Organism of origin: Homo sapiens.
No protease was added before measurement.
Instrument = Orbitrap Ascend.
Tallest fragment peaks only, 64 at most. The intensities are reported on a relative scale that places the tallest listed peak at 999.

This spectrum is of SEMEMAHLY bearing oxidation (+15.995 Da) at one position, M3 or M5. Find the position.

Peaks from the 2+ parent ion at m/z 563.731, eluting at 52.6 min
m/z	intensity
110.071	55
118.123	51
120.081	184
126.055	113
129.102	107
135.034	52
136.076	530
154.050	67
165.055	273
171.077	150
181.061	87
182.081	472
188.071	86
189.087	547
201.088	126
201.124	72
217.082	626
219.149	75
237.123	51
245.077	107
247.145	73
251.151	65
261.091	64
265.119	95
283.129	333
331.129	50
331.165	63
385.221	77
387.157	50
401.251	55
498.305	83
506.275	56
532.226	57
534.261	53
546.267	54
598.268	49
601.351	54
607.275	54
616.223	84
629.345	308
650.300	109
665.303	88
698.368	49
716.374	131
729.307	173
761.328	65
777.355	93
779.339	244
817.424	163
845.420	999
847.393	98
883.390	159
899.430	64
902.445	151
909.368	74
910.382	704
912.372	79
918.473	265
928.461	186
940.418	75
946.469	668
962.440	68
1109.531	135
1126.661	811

M5 is the modified position, so the peptide reads SEMEM(ox)AHLY. The modification must be on M5, not on M3, to fit y5 at 650.300 and y6 at 779.339.

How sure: confident
What each peak is:
m/z 110.07: immonium H
m/z 136.08: immonium Y
m/z 182.08: y1
m/z 189.09: a2
m/z 217.08: b2
m/z 650.30: y5
m/z 761.33: y6-18
m/z 779.34: y6
m/z 910.38: y7
Apparently also in the isolation window: VERIMSETY, 2+, precursor 564.27. Ions: y2 283.13, b3 385.22, b4 498.31, b5 629.35, b6 716.37, b7 845.42, y7 899.43, b8 946.47